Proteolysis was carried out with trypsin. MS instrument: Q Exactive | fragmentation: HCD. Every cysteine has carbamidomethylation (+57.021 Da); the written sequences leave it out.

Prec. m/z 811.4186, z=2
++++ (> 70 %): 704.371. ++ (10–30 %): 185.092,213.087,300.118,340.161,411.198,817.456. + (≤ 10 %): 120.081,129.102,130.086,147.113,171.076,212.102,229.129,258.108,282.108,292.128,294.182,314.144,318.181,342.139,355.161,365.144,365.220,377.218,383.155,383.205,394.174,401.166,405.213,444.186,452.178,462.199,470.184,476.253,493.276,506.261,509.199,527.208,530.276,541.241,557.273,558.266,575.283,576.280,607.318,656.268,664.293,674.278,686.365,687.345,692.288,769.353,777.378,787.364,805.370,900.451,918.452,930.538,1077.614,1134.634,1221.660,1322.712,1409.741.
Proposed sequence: PDSTSGFLIPNQAFK (confidence 99%)
Modifications: none | Calculated monoisotopic mass: 1620.8148 Da | Mass error: +4.9 ppm | Bonds covered: 13 of 14 | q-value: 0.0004 | Specificity: one end was not made by the enzyme
Labelled peaks: {"147.113": "y1", "294.182": "y2", "365.220": "y3", "493.276": "y4", "607.318": "y5", "704.371": "y6", "817.456": "y7", "930.538": "y8", "1077.614": "y9", "1134.634": "y10", "1221.660": "y11", "1322.712": "y12", "1409.741": "y13", "213.087": "b2", "300.118": "b3", "401.166": "b4", "692.288": "b7", "805.370": "b8", "918.452": "b9", "129.102": "y1-H2O", "130.086": "y1-NH3", "476.253": "y4-NH3", "687.345": "y6-NH3", "282.108": "b3-H2O", "383.155": "b4-H2O", "470.184": "b5-H2O", "527.208": "b6-H2O", "674.278": "b7-H2O", "787.364": "b8-H2O", "900.451": "b9-H2O", "185.092": "a2", "664.293": "a7", "777.378": "a8", "212.102": "int. PN", "292.128": "int. SGF", "314.144": "int. NQA", "318.181": "int. GFL", "340.161": "int. PNQ", "405.213": "int. SGFL", "411.198": "int. PNQA", "558.266": "int. PNQAF", "120.081": "F immonium"}